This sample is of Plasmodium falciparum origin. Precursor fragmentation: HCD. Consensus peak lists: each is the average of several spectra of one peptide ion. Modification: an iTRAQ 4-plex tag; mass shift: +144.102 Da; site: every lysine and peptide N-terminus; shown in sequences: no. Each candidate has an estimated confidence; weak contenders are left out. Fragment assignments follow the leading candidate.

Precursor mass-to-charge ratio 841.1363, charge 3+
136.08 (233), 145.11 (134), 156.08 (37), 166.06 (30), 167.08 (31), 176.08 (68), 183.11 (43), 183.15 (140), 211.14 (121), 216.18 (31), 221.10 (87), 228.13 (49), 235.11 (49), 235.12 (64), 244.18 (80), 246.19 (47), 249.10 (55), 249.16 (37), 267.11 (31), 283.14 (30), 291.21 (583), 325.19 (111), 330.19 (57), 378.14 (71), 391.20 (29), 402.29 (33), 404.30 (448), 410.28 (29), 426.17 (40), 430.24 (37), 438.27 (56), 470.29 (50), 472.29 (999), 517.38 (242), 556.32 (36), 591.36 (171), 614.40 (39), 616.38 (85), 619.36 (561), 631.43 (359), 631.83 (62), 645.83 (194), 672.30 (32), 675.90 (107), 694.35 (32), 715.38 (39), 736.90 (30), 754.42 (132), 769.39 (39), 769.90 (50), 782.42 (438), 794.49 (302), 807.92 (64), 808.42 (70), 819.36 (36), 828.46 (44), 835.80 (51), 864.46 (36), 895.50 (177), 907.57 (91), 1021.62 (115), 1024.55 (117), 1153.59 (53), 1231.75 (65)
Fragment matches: 291.21 (y1 +K) | 404.30 (y2 +L) | 517.38 (y3 +L) | 631.43 (y4 +N) | 794.49 (y5 +Y) | 907.57 (y6 +L) | 1021.62 (y7 +N) | 1231.75 (y9 +PL) | 616.38 (y9^2+) | 244.18 (b1 +V) | 472.29 (b3 +ID) | 619.36 (b4 +F) | 782.42 (b5 +Y) | 895.50 (b6 +I) | 1024.55 (b7 +E) | 1153.59 (b8 +E) | 645.83 (b9^2+ +H) | 694.35 (b10^2+ +P) | 807.92 (b12^2+ +LN) | 864.46 (b13^2+ +L) | 614.40 (y4-17) | 216.18 (a1) | 591.36 (a4) | 754.42 (a5) | 183.15 (internal PL-28) | 211.14 (internal PL) | 228.13 (internal LN) | 235.12 (internal HP) | 249.10 (internal EH-18) | 267.11 (internal EH) | 325.19 (internal PLN) | 391.20 (internal NLY) | 426.17 (internal DFY) | 438.27 (internal PLNL) | 715.38 (internal PLNLYN) | 136.08 (Y immonium) | 145.11 (whole tag) | 808.42 (b12^2+ isotope)
Assignment: VIDFYIEEHPLNLYNLLK, 99%
Mods: only the fixed ones
Chemical formula: C115[13C]6H185N25[15N]2O31
Calculated monoisotopic mass: 2520.3872 Da
Intensity explained: 84%